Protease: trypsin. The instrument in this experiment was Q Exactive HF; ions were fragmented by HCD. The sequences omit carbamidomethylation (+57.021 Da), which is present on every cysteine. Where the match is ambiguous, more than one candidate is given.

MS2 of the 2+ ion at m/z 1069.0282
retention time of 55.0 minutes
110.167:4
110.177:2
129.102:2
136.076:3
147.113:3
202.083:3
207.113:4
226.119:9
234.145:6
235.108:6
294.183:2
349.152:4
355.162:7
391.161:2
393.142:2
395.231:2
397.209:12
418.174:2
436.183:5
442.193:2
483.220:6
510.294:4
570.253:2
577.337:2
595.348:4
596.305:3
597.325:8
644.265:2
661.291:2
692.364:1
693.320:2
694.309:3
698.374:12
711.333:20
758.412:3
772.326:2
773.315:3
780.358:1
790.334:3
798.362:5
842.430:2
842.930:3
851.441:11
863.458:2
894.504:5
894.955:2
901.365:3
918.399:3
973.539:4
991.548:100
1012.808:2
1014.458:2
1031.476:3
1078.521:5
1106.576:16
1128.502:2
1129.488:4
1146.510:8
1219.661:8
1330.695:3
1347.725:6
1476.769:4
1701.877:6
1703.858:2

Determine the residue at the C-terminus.
Lysine, symbol K.

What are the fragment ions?
147.113 y1 | 234.145 y2 | 397.209 y3 | 510.294 y4 | 597.325 y5 | 698.374 y6 | 894.504 y8 | 991.548 y9 | 1106.576 y10 | 1219.661 y11 | 1347.725 y12 | 1476.769 y13 | 1701.877 y15 | 851.441 y15^2 | 894.955 y16^2 | 235.108 b2 | 349.152 b3 | 436.183 b4 | 661.291 b6 | 790.334 b7 | 918.399 b8 | 1031.476 b9 | 1146.510 b10 | 129.102 y1-H2O | 973.539 y9-H2O | 1330.695 y12-NH3 | 842.430 y15-H2O^2 | 842.930 y15-NH3^2 | 418.174 b4-H2O | 644.265 b6-NH3 | 772.326 b7-H2O | 773.315 b7-NH3 | 901.365 b8-NH3 | 1014.458 b9-NH3 | 1128.502 b10-H2O | 1129.488 b10-NH3 | 207.113 a2 | 202.083 internal NS | 226.119 internal PQ | 294.183 internal PPV | 355.162 internal PQE | 395.231 internal PPVT | 442.193 internal SPQE | 483.220 internal PQEQ | 595.348 internal PPVTSI | 596.305 internal PQEQL | 711.333 internal PQEQLD | 136.076 immonium Y

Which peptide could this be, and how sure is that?
AYNSPQEQLDPPVTSIYSK, probability 99%